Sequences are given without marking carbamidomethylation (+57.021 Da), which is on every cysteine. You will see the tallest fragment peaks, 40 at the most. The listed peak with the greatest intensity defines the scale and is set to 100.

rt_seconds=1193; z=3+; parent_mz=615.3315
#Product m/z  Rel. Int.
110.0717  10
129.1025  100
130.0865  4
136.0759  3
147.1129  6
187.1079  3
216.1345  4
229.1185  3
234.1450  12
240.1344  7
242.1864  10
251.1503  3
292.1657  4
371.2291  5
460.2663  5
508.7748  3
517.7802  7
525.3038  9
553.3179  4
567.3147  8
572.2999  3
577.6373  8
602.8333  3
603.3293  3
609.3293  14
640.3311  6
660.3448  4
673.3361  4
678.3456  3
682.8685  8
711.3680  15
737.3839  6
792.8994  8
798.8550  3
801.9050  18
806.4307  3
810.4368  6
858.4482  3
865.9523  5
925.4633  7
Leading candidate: LKEKYEKDVADYKSK (prob. 99%)
Chemical formula: C83H134N20O27
Calculated mass: 1842.9727 Da
Intensity explained: 85%
Cleavages seen: 11 of 14
Protein match: High mobility group protein B3 (HMGB3, O15347)
Species: Homo sapiens
Order taken from the database: Y5-K7, Y12-K13
Annotation:
| m/z | ion |
|---|---|
| 129.10 | y1-H2O |
| 130.09 | y1-NH3 |
| 136.08 | immonium Y |
| 147.11 | y1 |
| 216.13 | y2-H2O |
| 234.15 | y2 |
| 242.19 | b2 |
| 292.17 | int KY |
| 371.23 | b3 |
| 460.27 | b7^2+ |
| 508.77 | b8-H2O^2+ |
| 517.78 | b8^2+ |
| 525.30 | y4 |
| 567.31 | b9^2+ |
| 577.64 | y14^3+ |
| 602.83 | b10^2+ |
| 603.33 | b10^2+ 13C |
| 609.33 | parent-H2O^3+ |
| 640.33 | y5 |
| 660.34 | b11^2+ |
| 673.34 | y11^2+ |
| 711.37 | y6 |
| 737.38 | y12^2+ |
| 792.90 | y13-H2O^2+ |
| 801.91 | y13^2+ |
| 810.44 | y7 |
| 865.95 | y14^2+ |
| 925.46 | y8 |

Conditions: The sample was taken from Homo sapiens. Sample conditions: strain: K562; material: cytoplasmic fraction; extract: total protein; method: nanoLC-MS/MS Q Exactive Plus, data-dependent; fraction: unfractionated. The digestion used trypsin. Fragmentation was carried out by HCD.